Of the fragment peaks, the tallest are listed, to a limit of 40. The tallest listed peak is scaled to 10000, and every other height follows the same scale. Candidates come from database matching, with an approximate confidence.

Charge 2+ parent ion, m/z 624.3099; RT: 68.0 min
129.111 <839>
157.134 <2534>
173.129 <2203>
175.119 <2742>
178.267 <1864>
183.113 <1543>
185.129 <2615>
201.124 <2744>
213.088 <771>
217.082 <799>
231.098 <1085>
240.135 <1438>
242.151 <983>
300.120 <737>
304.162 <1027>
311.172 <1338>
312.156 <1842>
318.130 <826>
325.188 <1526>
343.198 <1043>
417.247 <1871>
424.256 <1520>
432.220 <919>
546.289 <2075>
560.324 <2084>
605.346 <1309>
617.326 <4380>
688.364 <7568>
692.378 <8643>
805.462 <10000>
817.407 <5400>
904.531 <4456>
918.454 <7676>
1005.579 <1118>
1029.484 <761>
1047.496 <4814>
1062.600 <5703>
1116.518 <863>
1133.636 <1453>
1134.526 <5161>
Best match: LSETEAAELER, very strong, 99%
Mods: none | Molecular formula: C51H86N14O22 | Calculated monoisotopic mass: 1246.6041 Da | Precursor mass error: +0.9 ppm | Bond coverage: 10 of 10 | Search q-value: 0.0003 | Protein match: GTPase HflX (hflX, Q2K8U5) | Location: 416-426 | Organism: Rhizobium etli | Measured neutral mass: 1246.605 Da
Assigned peaks: 173.129 (a2) | 175.119 (y1) | 183.113 (b2-H2O) | 201.124 (b2) | 213.088 (int. ET-H2O) | 217.082 (int. SE) | 231.098 (int. ET) | 300.120 (int. SET-H2O) | 304.162 (y2) | 312.156 (b3-H2O) | 318.130 (int. SET) | 417.247 (y3) | 546.289 (y4) | 617.326 (y5) | 688.364 (y6) | 817.407 (y7) | 918.454 (y8) | 1029.484 (y9-H2O) | 1047.496 (y9) | 1116.518 (y10-H2O) | 1134.526 (y10)

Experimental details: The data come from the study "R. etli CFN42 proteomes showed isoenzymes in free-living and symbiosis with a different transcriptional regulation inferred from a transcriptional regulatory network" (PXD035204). The analysed material came from Rhizobium etli CFN 42. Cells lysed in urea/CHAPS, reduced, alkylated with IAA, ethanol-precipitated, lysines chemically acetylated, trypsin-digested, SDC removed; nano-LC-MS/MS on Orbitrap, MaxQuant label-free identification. Sample details: strain: CFN42; material: free-living cells; setting: free-living culture; time: 6 h growth; medium: minimal medium with ammonium chloride and succinate. Enzymatic digestion was performed using trypsin. Acquired on LTQ with HCD.